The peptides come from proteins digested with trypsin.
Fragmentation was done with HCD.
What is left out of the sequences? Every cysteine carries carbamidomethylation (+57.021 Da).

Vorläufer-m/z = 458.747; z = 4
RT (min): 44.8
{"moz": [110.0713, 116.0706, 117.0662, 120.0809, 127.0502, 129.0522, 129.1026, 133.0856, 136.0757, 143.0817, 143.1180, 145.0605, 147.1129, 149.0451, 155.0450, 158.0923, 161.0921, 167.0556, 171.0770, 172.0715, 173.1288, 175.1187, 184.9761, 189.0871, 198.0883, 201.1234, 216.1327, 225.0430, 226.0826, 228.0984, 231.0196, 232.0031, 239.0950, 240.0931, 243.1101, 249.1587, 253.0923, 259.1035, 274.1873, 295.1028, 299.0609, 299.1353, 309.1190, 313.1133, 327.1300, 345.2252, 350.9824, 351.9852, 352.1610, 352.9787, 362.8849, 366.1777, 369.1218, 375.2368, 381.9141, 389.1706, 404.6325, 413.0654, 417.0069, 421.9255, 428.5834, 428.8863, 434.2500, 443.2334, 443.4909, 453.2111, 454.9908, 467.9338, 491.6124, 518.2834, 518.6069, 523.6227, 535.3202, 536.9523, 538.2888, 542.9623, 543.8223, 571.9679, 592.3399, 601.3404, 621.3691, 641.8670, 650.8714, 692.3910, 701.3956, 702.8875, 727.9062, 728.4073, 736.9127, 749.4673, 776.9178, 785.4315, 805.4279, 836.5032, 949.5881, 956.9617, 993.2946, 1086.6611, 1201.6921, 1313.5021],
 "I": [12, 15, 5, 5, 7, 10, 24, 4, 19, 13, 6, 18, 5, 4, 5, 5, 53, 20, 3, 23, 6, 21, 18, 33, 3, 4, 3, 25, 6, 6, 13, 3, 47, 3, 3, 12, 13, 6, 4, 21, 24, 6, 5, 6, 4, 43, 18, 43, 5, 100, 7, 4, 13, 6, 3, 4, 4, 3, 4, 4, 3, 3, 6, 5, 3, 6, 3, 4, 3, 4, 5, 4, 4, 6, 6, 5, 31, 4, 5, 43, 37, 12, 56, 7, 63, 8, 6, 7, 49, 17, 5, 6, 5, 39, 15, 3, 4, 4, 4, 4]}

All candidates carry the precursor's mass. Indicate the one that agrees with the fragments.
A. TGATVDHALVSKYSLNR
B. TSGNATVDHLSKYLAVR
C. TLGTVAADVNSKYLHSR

It's B: TSGNATVDHLSKYLAVR. The b and y ions that match come to 1 for A, 18 for B and 1 for C.

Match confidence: near certain
Fragment annotation: y1 175.1187, y2 274.1873, y3 345.2252, y5 621.3691, y6 749.4673, y6²⁺ 375.2368, y7 836.5032, y8 949.5881, y9²⁺ 543.8223, y9³⁺ 362.8849, y10²⁺ 601.3404, y11²⁺ 650.8714, y11³⁺ 434.2500, y12²⁺ 701.3956, y12³⁺ 467.9338, y13²⁺ 736.9127, y13³⁺ 491.6124, b2 189.0871, y1-NH3 158.0923, y10-H2O²⁺ 592.3399, y11-H2O²⁺ 641.8670, y12-H2O²⁺ 692.3910, y13-H2O²⁺ 727.9062, y13-NH3²⁺ 728.4073, y14-NH3²⁺ 785.4315, b2-H2O 171.0770, b3-H2O 228.0984, a2 161.0921, int SG-CO 117.0662, int SG-H2O 127.0502, int SG 145.0605, int GN 172.0715, int TV-CO 173.1288, int TV 201.1234, int SK 216.1327, int GNA 243.1101, int DH 253.0923, int SGN 259.1035, int VDH 352.1610, int DHL 366.1777, int TVDH 453.2111, H immonium 110.0713, Y immonium 136.0757